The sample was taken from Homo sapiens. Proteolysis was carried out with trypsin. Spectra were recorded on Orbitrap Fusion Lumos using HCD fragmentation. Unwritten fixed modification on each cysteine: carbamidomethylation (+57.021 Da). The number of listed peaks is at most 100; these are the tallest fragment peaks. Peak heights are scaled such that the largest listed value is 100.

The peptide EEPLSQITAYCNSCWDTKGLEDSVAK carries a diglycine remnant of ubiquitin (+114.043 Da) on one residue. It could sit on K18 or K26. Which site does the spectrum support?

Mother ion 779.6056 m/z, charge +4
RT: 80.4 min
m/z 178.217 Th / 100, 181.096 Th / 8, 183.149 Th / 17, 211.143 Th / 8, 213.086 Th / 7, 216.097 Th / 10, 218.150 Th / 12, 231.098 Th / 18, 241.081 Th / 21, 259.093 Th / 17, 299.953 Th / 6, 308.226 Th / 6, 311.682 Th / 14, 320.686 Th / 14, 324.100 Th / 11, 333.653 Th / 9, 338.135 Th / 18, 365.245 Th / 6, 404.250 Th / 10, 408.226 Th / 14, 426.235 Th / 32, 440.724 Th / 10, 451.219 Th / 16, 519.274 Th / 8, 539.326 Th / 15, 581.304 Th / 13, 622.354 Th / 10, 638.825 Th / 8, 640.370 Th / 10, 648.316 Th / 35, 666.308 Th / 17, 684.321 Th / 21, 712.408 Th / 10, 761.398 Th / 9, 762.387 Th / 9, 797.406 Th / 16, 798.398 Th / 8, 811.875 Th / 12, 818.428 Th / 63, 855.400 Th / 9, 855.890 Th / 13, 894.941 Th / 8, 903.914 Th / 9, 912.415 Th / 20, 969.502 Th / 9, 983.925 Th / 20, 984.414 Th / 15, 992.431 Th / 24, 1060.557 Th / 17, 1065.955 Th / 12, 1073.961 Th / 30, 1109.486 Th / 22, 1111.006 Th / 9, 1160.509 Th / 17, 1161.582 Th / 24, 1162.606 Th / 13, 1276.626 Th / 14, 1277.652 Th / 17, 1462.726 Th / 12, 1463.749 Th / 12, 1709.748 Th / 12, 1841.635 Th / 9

The observation of y2 at 218.150, y6 at 648.316 and y8 at 818.428 is consistent with K18 and inconsistent with K26. Modification site K18, peptide EEPLSQITAYCNSCWDTK(+114.04)GLEDSVAK.

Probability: 99%
Labelled peaks: internal PL-CO = 183.149; internal PL = 211.143; internal SQ = 216.097; y2 = 218.150; a2 = 231.098; b2-H2O = 241.081; b2 = 259.093; internal YC = 324.100; b3-H2O = 338.135; y4 = 404.250; internal PLSQ = 426.235; b4-H2O = 451.219; y5 = 519.274; y10 2+ = 581.304; y11 2+ = 638.825; internal PLSQIT = 640.370; y6 = 648.316; b6-H2O = 666.308; b6 = 684.321; y7 = 761.398; b7 = 797.406; y13 2+ = 811.875; y8 = 818.428; y14 2+ = 855.400; y15-NH3 2+ = 903.914; y15 2+ = 912.415; b9 = 969.502; y16-NH3 2+ = 983.925; y16 2+ = 992.431; y9 = 1060.557; y17 2+ = 1073.961; y18 2+ = 1109.486; y11 = 1276.626; y12 = 1462.726; y14 = 1709.748